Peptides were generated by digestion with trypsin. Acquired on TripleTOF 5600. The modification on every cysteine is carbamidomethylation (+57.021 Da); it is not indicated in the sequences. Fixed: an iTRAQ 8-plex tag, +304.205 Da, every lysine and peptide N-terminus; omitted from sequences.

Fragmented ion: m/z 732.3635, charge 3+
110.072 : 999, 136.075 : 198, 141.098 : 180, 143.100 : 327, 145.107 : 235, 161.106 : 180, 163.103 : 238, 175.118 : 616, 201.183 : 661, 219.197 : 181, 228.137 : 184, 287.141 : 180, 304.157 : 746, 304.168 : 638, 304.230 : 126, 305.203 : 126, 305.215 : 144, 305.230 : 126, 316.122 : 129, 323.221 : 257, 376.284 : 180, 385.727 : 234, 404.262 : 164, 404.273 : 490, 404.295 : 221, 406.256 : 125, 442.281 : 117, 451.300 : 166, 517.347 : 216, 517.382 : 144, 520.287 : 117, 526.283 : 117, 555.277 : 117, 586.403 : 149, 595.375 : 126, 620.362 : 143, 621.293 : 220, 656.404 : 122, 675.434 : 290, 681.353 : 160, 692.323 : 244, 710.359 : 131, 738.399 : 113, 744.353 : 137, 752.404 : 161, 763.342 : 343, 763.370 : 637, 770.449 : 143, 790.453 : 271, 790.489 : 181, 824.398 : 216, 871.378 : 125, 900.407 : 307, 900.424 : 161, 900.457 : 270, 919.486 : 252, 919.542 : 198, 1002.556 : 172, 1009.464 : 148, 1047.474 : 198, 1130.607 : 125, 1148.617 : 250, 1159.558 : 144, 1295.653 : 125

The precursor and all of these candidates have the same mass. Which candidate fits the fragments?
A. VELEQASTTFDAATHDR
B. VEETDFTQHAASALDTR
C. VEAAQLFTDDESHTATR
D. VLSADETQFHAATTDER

D, peptide VLSADETQFHAATTDER.

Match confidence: almost certain
Ion assignments:
- y1, 175.118
- y2, 304.157
- y5, 621.293
- y6, 692.323
- y7, 763.370
- y8, 900.424
- y9, 1047.474
- b4, 675.434
- b5, 790.453
- b6, 919.486
- b8, 1148.617
- b9, 1295.653
- b11^2, 752.404
- b7-H2O, 1002.556
- b8-H2O, 1130.607
- a1, 376.284
- imm H, 110.072
- tag ion, 305.215